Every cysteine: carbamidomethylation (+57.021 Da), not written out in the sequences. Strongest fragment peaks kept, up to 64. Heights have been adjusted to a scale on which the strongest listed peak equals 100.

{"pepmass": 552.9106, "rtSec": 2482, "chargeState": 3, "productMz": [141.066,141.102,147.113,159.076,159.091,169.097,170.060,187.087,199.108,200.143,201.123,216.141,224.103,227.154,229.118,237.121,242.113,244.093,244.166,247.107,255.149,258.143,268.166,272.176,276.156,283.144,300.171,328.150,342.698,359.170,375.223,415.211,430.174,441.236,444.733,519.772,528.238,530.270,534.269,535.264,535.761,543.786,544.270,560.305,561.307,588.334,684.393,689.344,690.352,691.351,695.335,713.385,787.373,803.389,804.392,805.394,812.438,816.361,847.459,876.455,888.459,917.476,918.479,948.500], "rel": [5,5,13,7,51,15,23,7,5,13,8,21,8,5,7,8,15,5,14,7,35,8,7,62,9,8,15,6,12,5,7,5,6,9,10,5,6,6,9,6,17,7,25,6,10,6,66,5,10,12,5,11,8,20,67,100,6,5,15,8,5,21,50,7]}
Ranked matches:
1. ADSDDDPEVGAGLHMK (90%)
Modifications: none | Calculated monoisotopic mass: 1655.7097 Da | Explained intensity: 5% | Backbone bonds with an ion: 5 of 15 | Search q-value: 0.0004 | Protein match: Transport and Golgi organization protein 1 homolog (MIA3, Q0VC16) | Residues whose order the peaks leave open: A1-D6, P7-E8, G10-L13, H14-M15
Labelled peaks: 147.113 y1, 159.076 a2, 415.211 y3, 519.772 y10^2, 713.385 y7, 812.438 y8

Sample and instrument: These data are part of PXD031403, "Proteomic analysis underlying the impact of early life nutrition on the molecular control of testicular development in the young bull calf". Sample species: Bos taurus. Sample details: material: testes parenchyma. Digestion was done with trypsin. Run on Q Exactive, fragmented with HCD.